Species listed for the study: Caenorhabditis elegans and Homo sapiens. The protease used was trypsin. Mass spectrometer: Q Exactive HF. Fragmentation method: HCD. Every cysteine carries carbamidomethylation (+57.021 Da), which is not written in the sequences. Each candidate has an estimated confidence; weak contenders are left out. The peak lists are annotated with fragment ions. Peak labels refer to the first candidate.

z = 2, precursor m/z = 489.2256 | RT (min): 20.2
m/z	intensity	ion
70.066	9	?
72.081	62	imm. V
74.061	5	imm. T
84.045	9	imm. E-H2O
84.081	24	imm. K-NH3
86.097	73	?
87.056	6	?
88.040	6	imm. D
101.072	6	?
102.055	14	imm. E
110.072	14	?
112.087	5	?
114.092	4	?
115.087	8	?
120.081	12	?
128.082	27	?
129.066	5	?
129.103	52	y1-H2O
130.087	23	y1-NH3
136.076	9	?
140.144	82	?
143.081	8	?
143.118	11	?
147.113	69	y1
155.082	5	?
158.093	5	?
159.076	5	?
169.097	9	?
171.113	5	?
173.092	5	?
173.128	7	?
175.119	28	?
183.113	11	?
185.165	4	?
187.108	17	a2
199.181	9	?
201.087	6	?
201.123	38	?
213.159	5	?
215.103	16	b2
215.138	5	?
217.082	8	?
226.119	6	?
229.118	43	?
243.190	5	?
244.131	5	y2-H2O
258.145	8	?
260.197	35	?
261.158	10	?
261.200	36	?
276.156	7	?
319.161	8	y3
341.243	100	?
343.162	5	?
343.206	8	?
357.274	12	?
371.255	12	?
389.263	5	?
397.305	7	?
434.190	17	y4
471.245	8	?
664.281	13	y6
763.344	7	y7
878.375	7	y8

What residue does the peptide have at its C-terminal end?
Lysine [K].

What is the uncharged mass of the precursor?
Using (m/z − 1.00728) × 2, the mass is 976.437 Da.

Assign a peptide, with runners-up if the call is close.
VDVTEN(+0.98)GDK
ID confidence: high

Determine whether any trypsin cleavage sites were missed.
Zero.

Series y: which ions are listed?
y1, y3, y4, y6, y7 and y8.

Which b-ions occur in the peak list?
b2.

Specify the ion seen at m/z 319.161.
m/z 319.161 corresponds to y3, i.e. the last 3 residues (GDK), charge 1+.